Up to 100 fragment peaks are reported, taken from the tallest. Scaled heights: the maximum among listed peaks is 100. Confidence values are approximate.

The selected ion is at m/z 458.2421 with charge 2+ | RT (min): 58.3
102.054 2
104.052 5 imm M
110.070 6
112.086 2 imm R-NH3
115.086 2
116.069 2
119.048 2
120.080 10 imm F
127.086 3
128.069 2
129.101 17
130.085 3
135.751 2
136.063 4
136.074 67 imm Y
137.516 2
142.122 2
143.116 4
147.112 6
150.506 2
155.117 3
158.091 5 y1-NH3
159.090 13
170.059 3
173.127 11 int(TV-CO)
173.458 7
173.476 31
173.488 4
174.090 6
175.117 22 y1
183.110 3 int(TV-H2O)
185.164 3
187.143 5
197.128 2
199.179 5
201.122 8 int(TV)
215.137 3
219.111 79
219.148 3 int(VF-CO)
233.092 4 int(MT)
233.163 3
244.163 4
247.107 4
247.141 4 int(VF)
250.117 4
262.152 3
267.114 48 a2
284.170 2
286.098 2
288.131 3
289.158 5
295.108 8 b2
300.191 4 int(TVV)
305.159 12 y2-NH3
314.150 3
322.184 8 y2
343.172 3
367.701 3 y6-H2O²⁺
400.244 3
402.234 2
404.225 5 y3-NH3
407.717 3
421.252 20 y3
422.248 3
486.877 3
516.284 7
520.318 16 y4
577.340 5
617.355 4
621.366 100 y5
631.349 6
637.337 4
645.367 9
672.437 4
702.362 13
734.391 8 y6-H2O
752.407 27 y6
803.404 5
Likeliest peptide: YMTVVFR (confident)
Modifications: none | Chemical formula: C43H66N10O10S | Theoretical neutral mass: 914.4684 Da | Precursor error: +1.4 ppm | Explained intensity: 55% | Observed mass: 914.470 Da | Stretches of unproven order: none

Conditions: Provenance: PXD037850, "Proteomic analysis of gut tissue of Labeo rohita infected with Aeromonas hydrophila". Sample origin: Labeo rohita. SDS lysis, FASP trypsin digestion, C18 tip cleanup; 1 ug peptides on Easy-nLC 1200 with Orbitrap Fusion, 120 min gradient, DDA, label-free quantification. Sample details: material: intestine tissue; treatment: vehicle (PBS injection); time: 48 hours post infection. enzyme=trypsin. The instrument in this experiment was Orbitrap Fusion; ions were fragmented by HCD.